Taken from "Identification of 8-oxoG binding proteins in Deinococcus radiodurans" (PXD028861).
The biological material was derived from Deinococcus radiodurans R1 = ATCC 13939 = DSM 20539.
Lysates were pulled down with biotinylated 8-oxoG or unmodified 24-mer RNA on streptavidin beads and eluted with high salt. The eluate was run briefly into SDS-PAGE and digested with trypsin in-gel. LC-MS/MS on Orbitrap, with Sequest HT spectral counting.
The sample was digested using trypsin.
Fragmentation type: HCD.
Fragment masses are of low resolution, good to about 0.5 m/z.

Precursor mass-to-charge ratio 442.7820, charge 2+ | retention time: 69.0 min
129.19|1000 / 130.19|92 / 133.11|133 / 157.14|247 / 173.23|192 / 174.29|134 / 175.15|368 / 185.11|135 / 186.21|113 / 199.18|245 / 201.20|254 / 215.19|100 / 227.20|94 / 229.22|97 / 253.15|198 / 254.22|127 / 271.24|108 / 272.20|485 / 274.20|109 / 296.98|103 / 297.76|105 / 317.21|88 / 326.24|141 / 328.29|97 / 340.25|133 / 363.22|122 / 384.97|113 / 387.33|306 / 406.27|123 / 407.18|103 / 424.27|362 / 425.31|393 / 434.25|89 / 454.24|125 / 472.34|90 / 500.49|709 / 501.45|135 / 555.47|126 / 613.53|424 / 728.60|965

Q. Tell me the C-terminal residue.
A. Arginine, symbol R.

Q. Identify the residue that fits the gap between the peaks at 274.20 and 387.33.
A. Measured gap 113.13 versus residue mass 113.08: a match to leucine or isoleucine (L/I).

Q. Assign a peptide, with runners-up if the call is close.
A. {"GVDILIVR": 0.99}

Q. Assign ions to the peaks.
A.
a2: 129.19
b2: 157.14
y1: 175.15
b3: 272.20
y2: 274.20
y3: 387.33
y4: 500.49
y4 isotope: 501.45
y5: 613.53
y6: 728.60

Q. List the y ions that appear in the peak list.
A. y1, y2, y3, y4, y5 and y6.